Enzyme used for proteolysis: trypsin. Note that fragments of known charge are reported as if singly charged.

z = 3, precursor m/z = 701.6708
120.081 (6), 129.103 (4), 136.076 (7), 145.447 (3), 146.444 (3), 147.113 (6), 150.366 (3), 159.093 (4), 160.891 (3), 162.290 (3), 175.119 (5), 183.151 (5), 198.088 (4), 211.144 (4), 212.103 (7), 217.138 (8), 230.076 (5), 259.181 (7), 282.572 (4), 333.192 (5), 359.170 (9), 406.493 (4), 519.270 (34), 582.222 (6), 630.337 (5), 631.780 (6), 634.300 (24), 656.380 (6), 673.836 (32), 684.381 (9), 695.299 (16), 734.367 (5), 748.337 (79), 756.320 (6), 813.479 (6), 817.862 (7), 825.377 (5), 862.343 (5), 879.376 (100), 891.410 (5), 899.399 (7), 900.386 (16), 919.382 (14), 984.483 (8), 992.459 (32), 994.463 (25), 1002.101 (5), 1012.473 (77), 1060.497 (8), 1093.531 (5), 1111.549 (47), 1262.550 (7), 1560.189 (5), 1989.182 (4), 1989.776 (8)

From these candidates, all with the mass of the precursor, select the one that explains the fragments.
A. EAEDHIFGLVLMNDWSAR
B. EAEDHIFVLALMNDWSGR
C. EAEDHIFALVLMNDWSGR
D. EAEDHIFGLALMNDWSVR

A
Counting the matched b and y ions gives 12 for A, 3 for B, 3 for C and 5 for D.

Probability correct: 99%
Fragment annotation: immonium F (120.081), immonium W (159.093), y1 (175.119), int. ND (230.076), y3 (333.192), y4 (519.270), b5 (582.222), y5 (634.300), b6 (695.299), y6 (748.337), y7-NH3 (862.343), y7 (879.376), b8 (899.399), a9 (984.483), y8 (992.459), b9-H2O (994.463), b9 (1012.473), b10-H2O (1093.531), b10 (1111.549)